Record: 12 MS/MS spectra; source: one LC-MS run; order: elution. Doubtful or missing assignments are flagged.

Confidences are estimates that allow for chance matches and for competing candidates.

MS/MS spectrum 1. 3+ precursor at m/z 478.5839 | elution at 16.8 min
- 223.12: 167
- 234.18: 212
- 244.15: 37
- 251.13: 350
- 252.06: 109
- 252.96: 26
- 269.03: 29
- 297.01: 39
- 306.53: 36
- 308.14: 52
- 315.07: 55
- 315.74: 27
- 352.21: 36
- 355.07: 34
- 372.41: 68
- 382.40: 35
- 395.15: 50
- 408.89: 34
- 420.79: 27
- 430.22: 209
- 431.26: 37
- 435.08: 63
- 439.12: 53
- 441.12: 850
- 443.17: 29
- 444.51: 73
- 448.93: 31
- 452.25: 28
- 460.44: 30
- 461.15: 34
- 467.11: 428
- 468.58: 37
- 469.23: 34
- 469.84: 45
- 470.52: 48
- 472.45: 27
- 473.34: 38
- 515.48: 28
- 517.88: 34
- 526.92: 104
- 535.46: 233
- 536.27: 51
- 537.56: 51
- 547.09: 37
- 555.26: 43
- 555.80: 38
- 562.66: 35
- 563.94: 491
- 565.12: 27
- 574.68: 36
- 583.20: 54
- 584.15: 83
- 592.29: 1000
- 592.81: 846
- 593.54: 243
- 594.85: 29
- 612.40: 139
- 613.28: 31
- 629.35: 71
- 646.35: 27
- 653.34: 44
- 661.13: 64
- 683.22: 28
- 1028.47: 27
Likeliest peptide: LHGGPGGGTAPSNRR
Estimated confidence: 0.99
Mods: none; Elemental formula: C58H96N24O19; Monoisotopic mass: 1432.7284 Da; Mass error: +1.1 ppm; Neutral mass: 1432.730 Da
Fragment assignments:
223.12	a2 or y3(2+)
251.13	b2
308.14	b3
430.22	y8(2+)
441.12	y14(3+)
535.46	y11(2+)
563.94	y12(2+)
592.29	y13(2+)
612.40	y5-NH3
613.28	y5-NH3+i
629.35	y5

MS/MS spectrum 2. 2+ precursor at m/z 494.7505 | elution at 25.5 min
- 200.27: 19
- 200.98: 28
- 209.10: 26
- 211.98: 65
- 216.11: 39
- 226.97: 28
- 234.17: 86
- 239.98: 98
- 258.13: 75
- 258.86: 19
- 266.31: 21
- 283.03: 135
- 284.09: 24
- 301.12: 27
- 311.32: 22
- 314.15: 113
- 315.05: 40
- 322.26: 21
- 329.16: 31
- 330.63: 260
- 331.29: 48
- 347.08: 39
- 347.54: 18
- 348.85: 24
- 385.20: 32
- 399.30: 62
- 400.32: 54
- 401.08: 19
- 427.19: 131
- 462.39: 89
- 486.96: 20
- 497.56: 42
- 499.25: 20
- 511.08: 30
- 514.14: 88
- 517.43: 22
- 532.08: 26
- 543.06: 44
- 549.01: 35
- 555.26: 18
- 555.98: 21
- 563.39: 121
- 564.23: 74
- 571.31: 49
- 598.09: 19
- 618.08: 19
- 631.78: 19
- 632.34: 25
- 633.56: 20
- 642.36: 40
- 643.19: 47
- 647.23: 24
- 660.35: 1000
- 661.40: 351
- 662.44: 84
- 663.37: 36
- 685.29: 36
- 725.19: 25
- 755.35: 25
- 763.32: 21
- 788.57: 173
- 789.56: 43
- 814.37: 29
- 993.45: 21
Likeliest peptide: EAGAPTDISK
Estimated confidence: 0.99
Mods: none; Elemental formula: C41H69N11O17; Monoisotopic mass: 987.4873 Da; Mass error: -0.9 ppm; Neutral mass: 987.486 Da
Fragment assignments:
216.11	y2-H2O
234.17	y2
239.98	b3-H2O
258.13	b3
301.12	a4
311.32	b4-H2O
329.16	b4
330.63	y6(2+)
462.39	y4
563.39	y5
660.35	y6
661.40	y6+i
755.35	b8
788.57	y8
789.56	y8+i

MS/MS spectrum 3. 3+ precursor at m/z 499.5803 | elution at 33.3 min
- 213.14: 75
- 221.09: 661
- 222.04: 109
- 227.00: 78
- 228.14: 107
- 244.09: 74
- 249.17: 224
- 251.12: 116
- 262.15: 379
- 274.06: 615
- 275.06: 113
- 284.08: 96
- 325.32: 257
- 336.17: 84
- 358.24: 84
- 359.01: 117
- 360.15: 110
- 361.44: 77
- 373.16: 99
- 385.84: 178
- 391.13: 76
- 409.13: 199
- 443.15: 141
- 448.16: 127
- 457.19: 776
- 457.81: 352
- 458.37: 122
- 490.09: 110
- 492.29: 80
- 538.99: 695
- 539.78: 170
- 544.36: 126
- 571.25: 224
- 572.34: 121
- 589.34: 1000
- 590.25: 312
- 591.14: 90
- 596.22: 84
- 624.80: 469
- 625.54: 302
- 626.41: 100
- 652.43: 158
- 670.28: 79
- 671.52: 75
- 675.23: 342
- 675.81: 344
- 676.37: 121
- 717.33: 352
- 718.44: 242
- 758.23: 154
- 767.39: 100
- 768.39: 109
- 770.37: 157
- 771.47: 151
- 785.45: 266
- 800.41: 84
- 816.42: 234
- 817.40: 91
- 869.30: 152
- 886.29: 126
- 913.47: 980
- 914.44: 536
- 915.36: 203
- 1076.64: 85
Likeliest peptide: FTGDYPVKPTEDK
Estimated confidence: 0.99
Mods: none; Elemental formula: C68H101N15O23; Monoisotopic mass: 1495.7195 Da; Mass error: -0.3 ppm; Neutral mass: 1495.719 Da
Fragment assignments:
221.09	a2
244.09	y2-H2O
249.17	b2
262.15	y2
373.16	y3-H2O
391.13	y3
457.19	y8(2+)
492.29	y4
538.99	y9(2+)
571.25	y5-H2O
589.34	y5
590.25	y5+i
596.22	y10(2+)
624.80	y11(2+)
675.23	y12(2+)
717.33	y6
816.42	y7
817.40	y7+i
913.47	y8
914.44	y8+i
1076.64	y9

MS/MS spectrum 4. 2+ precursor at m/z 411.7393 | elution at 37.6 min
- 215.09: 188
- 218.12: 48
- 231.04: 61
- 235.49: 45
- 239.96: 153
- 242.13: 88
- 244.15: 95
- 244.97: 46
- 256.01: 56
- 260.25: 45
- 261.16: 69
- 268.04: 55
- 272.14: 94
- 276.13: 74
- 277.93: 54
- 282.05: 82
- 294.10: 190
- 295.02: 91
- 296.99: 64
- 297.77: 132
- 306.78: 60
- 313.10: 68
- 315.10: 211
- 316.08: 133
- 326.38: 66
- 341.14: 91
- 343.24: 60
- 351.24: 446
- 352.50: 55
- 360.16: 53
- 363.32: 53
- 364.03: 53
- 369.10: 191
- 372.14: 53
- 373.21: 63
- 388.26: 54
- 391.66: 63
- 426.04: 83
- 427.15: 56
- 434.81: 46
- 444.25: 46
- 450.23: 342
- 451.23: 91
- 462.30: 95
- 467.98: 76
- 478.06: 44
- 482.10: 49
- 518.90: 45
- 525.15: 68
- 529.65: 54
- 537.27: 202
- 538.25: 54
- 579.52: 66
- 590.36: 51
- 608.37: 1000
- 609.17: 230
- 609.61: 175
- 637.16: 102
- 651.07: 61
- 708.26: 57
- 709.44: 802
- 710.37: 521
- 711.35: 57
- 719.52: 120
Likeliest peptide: ITKGEFK
Estimated confidence: 0.60
Next best: other, 0.40
Neutral mass: 821.464 Da
Fragment assignments:
215.09	b2
276.13	y2-H2O
294.10	y2
315.10	a3
343.24	b3
462.30	y4-H2O
590.36	y5-H2O
608.37	y5
609.17	y5+i
709.44	y6

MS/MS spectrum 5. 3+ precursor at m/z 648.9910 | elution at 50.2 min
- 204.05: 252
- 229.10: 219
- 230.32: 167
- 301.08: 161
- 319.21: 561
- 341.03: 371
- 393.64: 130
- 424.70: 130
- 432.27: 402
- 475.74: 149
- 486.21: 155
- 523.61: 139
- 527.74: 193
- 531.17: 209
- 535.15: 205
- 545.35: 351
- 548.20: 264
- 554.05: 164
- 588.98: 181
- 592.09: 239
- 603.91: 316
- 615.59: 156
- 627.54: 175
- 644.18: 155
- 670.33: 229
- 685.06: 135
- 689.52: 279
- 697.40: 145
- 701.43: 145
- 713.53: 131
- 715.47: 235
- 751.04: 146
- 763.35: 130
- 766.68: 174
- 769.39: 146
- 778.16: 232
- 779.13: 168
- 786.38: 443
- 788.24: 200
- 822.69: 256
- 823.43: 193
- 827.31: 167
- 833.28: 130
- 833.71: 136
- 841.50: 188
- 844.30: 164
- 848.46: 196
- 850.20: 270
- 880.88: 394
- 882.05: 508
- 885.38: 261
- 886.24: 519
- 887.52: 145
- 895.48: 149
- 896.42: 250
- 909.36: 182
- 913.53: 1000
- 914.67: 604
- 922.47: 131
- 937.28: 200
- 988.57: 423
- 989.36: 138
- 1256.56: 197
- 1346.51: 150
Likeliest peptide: ALDDGKDLGM[Oxidation]PDGVLIN[Deamidated]GK
Estimated confidence: 0.98
Mods: oxidation on M10 and deamidation on N17; Elemental formula: C82H137N21O31S; Monoisotopic mass: 1943.9510 Da; Mass error: +0.1 ppm; Neutral mass: 1943.951 Da
Fragment assignments:
204.05	y2
301.08	y3-H2O or b6(2+)
319.21	y3
432.27	y4
545.35	y5
697.40	b7-H2O
701.43	y7
715.47	b7
823.43	y16(2+)
880.88	y17(2+)
885.38	b9
895.48	y9-H2O
913.53	y9
914.67	y9+i

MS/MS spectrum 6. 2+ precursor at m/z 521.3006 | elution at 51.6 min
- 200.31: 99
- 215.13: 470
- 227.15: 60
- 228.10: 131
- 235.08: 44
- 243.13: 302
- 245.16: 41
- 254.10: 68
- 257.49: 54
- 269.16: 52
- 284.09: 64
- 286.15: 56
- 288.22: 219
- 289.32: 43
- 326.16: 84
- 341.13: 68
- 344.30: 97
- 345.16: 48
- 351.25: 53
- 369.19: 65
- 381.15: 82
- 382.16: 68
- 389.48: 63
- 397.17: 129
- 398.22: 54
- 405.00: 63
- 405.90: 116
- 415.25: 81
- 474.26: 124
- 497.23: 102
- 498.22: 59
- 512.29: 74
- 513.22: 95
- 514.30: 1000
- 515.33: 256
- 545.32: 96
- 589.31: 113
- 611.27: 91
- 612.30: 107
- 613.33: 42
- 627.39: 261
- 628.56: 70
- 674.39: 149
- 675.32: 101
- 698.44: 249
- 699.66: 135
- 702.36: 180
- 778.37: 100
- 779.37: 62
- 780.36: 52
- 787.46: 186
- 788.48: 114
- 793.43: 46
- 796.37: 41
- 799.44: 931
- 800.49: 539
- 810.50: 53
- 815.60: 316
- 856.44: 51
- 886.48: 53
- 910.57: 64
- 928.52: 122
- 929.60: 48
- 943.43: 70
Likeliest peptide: LETAIPELR
Estimated confidence: 0.99
Mods: none; Elemental formula: C46H80N12O15; Monoisotopic mass: 1040.5866 Da; Mass error: +0.0 ppm; Species: Arabidopsis thaliana; Neutral mass: 1040.587 Da
Fragment assignments:
215.13	a2
243.13	b2
288.22	y2
326.16	b3-H2O
344.30	b3
397.17	b4-H2O
415.25	b4
497.23	y4-NH3
512.29	precursor-H2O(2+)
514.30	y4
515.33	y4+i
627.39	y5
628.56	y5+i
698.44	y6
799.44	y7
800.49	y7+i
910.57	y8-H2O
928.52	y8
929.60	y8+i

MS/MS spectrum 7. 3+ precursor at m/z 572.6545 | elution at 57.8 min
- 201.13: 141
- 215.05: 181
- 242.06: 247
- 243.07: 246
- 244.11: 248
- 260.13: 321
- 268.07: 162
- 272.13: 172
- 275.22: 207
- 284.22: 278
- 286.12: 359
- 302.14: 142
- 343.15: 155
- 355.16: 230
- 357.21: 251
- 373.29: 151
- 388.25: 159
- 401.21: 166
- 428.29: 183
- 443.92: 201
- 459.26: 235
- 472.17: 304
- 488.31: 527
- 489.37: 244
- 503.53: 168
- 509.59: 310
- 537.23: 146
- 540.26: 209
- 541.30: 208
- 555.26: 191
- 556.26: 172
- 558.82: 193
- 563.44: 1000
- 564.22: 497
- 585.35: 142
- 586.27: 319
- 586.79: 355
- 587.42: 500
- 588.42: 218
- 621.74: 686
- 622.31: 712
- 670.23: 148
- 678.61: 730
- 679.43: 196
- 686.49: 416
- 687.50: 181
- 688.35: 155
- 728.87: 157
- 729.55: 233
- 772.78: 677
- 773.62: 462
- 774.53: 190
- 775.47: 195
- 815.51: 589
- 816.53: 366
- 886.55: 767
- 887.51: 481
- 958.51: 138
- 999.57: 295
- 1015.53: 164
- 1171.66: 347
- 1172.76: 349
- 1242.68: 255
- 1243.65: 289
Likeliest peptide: ATSTLAGDLAEINAIKK
Estimated confidence: 0.99
Mods: none; Elemental formula: C74H130N20O26; Monoisotopic mass: 1714.9465 Da; Mass error: -2.8 ppm; Neutral mass: 1714.942 Da
Fragment assignments:
242.06	b3-H2O
260.13	b3
275.22	y2
343.15	b4-H2O
388.25	y3
443.92	y8(2+)
459.26	y4
563.44	b12-H2O(2+)
586.79	y11(2+)
622.31	y12(2+)
678.61	y13(2+)
686.49	y6
687.50	y6+i
728.87	y14(2+)
772.78	y15(2+)
815.51	y7
816.53	y7+i
886.55	y8
887.51	y8+i
999.57	y9
1171.66	y11
1242.68	y12

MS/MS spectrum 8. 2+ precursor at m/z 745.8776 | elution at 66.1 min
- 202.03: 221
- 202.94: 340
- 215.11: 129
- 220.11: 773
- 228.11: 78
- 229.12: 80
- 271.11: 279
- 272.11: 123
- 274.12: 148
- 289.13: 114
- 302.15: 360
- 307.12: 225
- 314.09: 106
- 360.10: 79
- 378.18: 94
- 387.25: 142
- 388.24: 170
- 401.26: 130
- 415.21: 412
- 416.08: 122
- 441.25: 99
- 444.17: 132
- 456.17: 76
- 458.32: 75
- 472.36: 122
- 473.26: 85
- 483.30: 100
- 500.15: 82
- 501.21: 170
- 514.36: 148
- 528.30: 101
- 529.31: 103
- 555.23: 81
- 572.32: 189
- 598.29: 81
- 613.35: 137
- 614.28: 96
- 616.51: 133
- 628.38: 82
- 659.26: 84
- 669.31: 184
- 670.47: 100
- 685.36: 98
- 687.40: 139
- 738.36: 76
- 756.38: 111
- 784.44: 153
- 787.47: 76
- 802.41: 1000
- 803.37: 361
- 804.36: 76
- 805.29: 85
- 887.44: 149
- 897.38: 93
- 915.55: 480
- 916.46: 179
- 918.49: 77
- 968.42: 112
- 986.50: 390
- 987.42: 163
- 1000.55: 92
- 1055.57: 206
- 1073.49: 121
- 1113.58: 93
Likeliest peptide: VVPGFLGGSADLASSN
Estimated confidence: 0.85
Next best: other, 0.15
Mods: none; Elemental formula: C65H103N17O23; Monoisotopic mass: 1489.7413 Da; Mass error: -0.4 ppm; Neutral mass: 1489.741 Da
Fragment assignments:
202.03	y2-H2O
220.11	y2
289.13	y3-H2O
307.12	y3
360.10	y4-H2O
378.18	y4
472.36	a5
500.15	b5
613.35	b6
659.26	y7-H2O
1000.55	b11
1113.58	b12

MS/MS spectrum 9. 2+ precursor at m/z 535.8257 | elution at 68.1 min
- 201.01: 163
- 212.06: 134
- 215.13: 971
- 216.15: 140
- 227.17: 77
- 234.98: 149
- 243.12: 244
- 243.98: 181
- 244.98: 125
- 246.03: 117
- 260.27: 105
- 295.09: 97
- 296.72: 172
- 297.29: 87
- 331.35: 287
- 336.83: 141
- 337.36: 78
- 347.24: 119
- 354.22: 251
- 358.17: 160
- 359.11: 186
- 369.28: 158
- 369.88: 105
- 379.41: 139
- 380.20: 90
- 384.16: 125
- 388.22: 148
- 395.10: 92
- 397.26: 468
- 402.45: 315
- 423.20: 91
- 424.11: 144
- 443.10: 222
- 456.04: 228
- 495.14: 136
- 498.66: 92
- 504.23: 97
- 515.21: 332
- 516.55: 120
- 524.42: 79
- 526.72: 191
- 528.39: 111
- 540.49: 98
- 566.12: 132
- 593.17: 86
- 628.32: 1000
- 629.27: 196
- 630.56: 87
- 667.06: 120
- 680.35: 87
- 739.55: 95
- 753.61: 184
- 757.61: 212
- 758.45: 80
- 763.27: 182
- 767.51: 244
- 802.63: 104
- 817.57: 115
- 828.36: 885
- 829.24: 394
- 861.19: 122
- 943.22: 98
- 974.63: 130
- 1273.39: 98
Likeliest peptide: ELAELIAAIK
Estimated confidence: 0.99
Mods: none; Elemental formula: C49H87N11O15; Monoisotopic mass: 1069.6383 Da; Mass error: -1.4 ppm; Species: Arabidopsis thaliana; Neutral mass: 1069.637 Da
Fragment assignments:
215.13	a2
243.12	b2
260.27	y2
331.35	y3
379.41	y7(2+)
384.16	y4-H2O
402.45	y4
443.10	b4
515.21	y5
526.72	precursor-H2O(2+)
628.32	y6
629.27	y6+i
757.61	y7
758.45	y7+i
828.36	y8
829.24	y8+i

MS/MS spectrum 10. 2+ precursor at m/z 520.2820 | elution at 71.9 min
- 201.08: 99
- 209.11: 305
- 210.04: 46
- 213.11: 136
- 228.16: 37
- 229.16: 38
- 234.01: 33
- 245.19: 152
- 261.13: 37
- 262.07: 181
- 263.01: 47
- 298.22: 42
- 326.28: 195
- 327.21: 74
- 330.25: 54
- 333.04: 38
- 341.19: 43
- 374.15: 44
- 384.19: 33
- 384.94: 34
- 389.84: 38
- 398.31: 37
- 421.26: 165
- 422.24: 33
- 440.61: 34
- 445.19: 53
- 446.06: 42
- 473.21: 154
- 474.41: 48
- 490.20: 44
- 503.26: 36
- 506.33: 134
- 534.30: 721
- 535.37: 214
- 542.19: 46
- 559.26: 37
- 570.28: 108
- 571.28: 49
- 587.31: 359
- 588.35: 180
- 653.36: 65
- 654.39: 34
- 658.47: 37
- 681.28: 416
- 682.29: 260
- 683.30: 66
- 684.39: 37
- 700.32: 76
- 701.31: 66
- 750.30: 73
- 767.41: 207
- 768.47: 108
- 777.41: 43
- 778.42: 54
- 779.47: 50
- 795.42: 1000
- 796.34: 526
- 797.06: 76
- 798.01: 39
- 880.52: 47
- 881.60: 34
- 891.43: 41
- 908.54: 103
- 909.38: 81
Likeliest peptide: AHPDIFNIL
Estimated confidence: 0.99
Mods: none; Elemental formula: C49H74N12O13; Monoisotopic mass: 1038.5498 Da; Mass error: -0.4 ppm; Neutral mass: 1038.549 Da
Fragment assignments:
209.11	b2
245.19	y2
421.26	b4
422.24	b4+i
506.33	y4
534.30	b5
535.37	b5+i
653.36	a6
681.28	b6
767.41	a7
777.41	b7-H2O
778.42	b7-NH3
795.42	b7
796.34	b7+i
880.52	a8
891.43	b8-NH3
908.54	b8

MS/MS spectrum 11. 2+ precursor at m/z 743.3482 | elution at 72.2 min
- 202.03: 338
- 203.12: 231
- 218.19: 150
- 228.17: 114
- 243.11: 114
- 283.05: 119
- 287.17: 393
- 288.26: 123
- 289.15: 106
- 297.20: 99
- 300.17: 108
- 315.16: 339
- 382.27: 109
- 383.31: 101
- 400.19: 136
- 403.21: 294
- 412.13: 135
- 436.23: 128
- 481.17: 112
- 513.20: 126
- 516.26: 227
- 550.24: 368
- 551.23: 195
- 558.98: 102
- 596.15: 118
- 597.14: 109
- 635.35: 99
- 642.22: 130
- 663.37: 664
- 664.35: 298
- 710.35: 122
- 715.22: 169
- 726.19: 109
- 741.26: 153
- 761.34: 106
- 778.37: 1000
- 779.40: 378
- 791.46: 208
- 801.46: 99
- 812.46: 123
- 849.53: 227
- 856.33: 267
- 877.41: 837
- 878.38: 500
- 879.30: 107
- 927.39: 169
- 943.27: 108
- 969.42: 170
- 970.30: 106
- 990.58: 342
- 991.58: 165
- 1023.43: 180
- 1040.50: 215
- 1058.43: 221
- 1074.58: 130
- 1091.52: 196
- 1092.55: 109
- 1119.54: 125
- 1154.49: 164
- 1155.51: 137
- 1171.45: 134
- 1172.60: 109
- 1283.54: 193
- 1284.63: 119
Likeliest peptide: SGGLLDVEHDMEAL
Estimated confidence: 0.99
Mods: none; Elemental formula: C62H100N16O24S; Monoisotopic mass: 1484.6817 Da; Mass error: +0.1 ppm; Species: Arabidopsis thaliana; Neutral mass: 1484.682 Da
Fragment assignments:
202.03	b3
203.12	y2
287.17	a4
297.20	b4-H2O
315.16	b4
400.19	a5
642.22	b7 or b12(2+)
715.22	y6
943.27	y8
1023.43	b10
1058.43	y9
1154.49	b11
1155.51	b11+i
1171.45	y10
1172.60	y10+i
1283.54	b12
1284.63	y11

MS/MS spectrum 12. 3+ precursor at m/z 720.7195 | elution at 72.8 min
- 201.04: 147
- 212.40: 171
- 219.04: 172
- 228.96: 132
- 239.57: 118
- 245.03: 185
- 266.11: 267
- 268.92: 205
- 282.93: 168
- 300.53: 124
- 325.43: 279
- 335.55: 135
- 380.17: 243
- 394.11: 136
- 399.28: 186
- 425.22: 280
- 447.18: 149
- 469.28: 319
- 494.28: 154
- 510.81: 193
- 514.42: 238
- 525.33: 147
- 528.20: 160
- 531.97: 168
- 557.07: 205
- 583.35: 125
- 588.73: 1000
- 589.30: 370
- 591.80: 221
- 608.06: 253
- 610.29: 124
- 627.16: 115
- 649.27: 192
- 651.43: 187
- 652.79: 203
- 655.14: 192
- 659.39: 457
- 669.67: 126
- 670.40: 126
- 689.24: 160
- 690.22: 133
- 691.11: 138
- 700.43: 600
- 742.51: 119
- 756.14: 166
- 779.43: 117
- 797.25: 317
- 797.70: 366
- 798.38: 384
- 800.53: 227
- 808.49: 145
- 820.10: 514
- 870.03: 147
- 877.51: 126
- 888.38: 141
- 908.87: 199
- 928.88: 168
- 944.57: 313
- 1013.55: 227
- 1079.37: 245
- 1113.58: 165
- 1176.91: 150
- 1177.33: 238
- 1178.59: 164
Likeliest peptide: SLVLDMPVQPGPQPPDLLDK via the M+1 peak
Estimated confidence: 0.99
Mods: none; Elemental formula: C97H159N23O30S; Monoisotopic mass: 2158.1344 Da; Neutral mass: 2159.137 Da (M+1 peak)
Fragment assignments:
201.04	b2
399.28	y7(2+)
528.20	b5
588.73	y11(2+)
652.79	y12(2+)
659.39	b6
700.43	y6
797.70	y7

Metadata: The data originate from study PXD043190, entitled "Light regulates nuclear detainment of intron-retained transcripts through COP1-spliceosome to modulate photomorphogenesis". Organism(s): Arabidopsis thaliana. Experimental condition: genotype: DCS5 overexpression (YFP tag); treatment: immunoprecipitation bait DCS5 (YFP tag). The digesting enzyme was trypsin. MS/MS on Orbitrap Fusion, fragmentation by HCD. Fragment m/z values are accurate only to about 0.5.